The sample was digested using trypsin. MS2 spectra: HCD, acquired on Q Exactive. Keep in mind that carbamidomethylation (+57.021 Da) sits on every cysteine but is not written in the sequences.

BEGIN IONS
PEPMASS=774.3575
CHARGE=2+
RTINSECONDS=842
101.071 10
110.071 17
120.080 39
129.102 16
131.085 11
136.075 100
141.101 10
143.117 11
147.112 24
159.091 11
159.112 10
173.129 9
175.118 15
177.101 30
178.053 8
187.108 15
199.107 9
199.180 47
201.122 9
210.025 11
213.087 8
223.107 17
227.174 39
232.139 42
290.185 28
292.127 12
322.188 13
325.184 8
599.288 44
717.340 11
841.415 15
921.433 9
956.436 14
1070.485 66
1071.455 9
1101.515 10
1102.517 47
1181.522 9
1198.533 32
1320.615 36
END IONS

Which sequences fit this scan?
VSYQNDEINYFR
Confidence: very strong, 99%
Next best: none

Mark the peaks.
101.071 is imm Q, 120.080 is imm F, 136.075 is imm Y, 159.112 is a2, 175.118 is y1, 187.108 is b2, 292.127 is internal-YQ, 322.188 is y2, 599.288 is y4, 841.415 is y6, 956.436 is y7, 1070.485 is y8, 1181.522 is y9-NH3, 1198.533 is y9

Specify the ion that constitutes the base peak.
It is imm Y at m/z 136.075: the immonium ion of tyrosine.